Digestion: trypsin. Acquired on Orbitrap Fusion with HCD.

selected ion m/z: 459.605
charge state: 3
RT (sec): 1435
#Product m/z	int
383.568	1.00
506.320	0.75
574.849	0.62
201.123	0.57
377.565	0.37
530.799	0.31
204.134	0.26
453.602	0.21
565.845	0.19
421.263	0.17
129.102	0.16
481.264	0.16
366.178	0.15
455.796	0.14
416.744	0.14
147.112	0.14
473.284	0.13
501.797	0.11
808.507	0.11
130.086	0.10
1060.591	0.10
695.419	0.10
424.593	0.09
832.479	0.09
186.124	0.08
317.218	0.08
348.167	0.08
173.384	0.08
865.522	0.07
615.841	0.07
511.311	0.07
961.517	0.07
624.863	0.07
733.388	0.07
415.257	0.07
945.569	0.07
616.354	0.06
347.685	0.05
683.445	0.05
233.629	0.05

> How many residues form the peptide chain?
Peptide length = 13 residues.

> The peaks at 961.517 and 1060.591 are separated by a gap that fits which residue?
Gap 99.074: valine (V), residue mass 99.068.

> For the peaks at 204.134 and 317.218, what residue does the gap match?
Gap of 113.084 observed, consistent with residue mass 113.084 for leucine or isoleucine (L/I).

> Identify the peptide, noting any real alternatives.
1. DIHTARPGIVIGK: very strong, 99%

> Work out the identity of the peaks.
147.112 y1, 204.134 y2, 317.218 y3, 683.445 y7, 455.796 y9++, 506.320 y10++, 574.849 y11++, 383.568 y11+++, 421.263 y12+++, 366.178 b3, 347.685 b6++, 961.517 b9, 481.264 b9++, 1060.591 b10, 530.799 b10++, 129.102 y1-H2O, 130.086 y1-NH3, 186.124 y2-H2O, 565.845 y11-H2O++, 348.167 b3-H2O, 201.123 a2, 453.602 precursor-H2O+++